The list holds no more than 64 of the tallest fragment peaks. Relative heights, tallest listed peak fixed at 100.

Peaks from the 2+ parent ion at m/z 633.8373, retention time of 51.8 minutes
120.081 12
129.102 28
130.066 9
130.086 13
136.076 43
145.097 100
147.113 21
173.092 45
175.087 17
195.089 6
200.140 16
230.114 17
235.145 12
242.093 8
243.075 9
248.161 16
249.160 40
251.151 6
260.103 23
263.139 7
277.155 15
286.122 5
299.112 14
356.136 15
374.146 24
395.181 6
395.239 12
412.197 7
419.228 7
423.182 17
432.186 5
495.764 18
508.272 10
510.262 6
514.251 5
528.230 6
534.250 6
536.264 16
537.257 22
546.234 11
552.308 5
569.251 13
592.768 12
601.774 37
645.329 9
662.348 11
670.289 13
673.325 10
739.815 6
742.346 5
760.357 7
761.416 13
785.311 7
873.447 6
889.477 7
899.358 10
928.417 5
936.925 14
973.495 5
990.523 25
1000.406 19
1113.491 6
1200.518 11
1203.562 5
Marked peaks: 136.076 [imm(Y)] | 249.160 [a2] | 129.102 [y1-H2O] | 990.523 [y9] | 147.113 [y1] | 495.764 [y9^2] | 277.155 [b2] | 130.086 [y1-NH3] | 761.416 [y7] | 662.348 [y6] | 645.329 [y6-NH3] | 419.228 [y4] | 889.477 [y8] | 534.250 [y5] | 552.308 [y10^2] | 973.495 [y9-NH3]
Possible sequences:
  YLTQVKDSANK, 99%
Modified residues: none
Molecular formula: C55H91N15O19
Monoisotopic mass: 1265.6616 Da
Cleavages seen: 8 of 10
Termini: one end was not made by the enzyme
Order taken from the database: S8-N10

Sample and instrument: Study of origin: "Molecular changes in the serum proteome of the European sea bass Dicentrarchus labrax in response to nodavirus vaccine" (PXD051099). The material is from Dicentrarchus labrax. Serum proteins run briefly into SDS-PAGE, excised as a single band, trypsin digested; peptides separated by reverse-phase nanoLC (Vanquish Neo) and analysed label-free on an Orbitrap Exploris 480. Recorded for this sample: material: blood serum. The proteins were cleaved with trypsin. Mass spectrometer used: Orbitrap Exploris 480.